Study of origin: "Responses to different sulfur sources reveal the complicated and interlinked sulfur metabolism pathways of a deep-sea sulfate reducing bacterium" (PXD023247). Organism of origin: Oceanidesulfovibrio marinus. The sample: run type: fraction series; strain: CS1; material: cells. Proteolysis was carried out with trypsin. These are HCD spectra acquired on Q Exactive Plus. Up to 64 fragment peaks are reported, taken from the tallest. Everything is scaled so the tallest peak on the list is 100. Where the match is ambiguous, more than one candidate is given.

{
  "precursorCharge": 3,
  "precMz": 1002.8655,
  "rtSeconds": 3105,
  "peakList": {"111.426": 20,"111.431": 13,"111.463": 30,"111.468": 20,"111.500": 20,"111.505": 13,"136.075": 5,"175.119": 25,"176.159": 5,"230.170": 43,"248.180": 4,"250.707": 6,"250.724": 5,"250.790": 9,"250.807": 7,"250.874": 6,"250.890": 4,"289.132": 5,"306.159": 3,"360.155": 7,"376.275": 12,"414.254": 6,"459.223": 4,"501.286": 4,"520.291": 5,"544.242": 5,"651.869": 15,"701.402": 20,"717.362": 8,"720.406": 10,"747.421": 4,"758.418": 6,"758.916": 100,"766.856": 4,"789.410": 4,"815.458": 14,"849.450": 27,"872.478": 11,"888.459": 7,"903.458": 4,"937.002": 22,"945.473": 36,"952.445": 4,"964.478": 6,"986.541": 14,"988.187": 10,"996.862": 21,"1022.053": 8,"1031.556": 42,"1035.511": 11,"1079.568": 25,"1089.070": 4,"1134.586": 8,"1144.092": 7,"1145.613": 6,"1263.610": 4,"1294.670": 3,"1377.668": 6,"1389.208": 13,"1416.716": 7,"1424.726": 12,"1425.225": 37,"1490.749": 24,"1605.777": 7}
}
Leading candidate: [+229.1629]-PSSSELDK[+229.1629]VDLNEVADETVTLMR 99%
Modified residues: a TMT 6/10/11-plex tag on the N-terminus and a TMT 6/10/11-plex tag on K8
Formula: C122[13C]8H218N30[15N]2O46S
Theoretical neutral mass: 3005.5633 Da
Precursor mass error: +3.8 ppm
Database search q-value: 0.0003
Residues the ladder does not order: P1-S2, S4-E5, T18-V19
Peak labels:
758.916 → b10++
230.170 → whole tag
1031.556 → y16++
945.473 → b7
849.450 → y7
1079.568 → b16++
175.119 → y1
1490.749 → y13
937.002 → b13++
996.862 → precursor-H2O+++
701.402 → b9++
651.869 → b8++
815.458 → b11++
986.541 → b14++
1035.511 → y9
872.478 → b12++
720.406 → y6
1134.586 → y10
1022.053 → b15++
717.362 → b5
1605.777 → y14
1144.092 → b17++
964.478 → y8
414.254 → b2
1377.668 → y12
1145.613 → y18++
520.291 → y4
289.132 → y2-NH3
501.286 → b3
1089.070 → y17++
306.159 → y2
1294.670 → b20++